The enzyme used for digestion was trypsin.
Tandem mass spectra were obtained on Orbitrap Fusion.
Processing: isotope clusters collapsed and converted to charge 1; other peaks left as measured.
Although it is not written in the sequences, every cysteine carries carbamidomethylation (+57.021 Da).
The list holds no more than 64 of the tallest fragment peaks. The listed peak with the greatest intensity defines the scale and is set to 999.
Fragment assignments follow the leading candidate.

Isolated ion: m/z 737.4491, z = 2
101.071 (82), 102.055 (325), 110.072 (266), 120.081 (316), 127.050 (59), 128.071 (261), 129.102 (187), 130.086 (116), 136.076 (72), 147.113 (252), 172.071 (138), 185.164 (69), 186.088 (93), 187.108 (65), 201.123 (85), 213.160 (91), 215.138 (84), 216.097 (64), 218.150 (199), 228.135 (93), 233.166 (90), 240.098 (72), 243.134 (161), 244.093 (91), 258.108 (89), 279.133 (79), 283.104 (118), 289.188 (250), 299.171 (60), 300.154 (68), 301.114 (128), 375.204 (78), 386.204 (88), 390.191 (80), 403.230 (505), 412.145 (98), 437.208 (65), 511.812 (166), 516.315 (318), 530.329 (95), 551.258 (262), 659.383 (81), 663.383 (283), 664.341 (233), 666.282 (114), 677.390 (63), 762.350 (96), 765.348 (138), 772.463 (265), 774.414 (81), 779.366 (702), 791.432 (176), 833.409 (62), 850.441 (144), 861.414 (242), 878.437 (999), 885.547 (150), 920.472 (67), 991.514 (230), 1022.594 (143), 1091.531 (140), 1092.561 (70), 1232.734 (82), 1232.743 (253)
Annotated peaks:
659.383,y6
772.463,y7
885.547,y8
1022.594,y9
511.812,y9^2
1232.743,y11
101.071,a2
110.072,immonium H
Putative peptide: AGLPLHLIQVSGLR 0.90
Modified residues: none; Calculated mass: 1472.8827 Da; Error: +0.6 ppm; Cleavages seen: 5 of 13; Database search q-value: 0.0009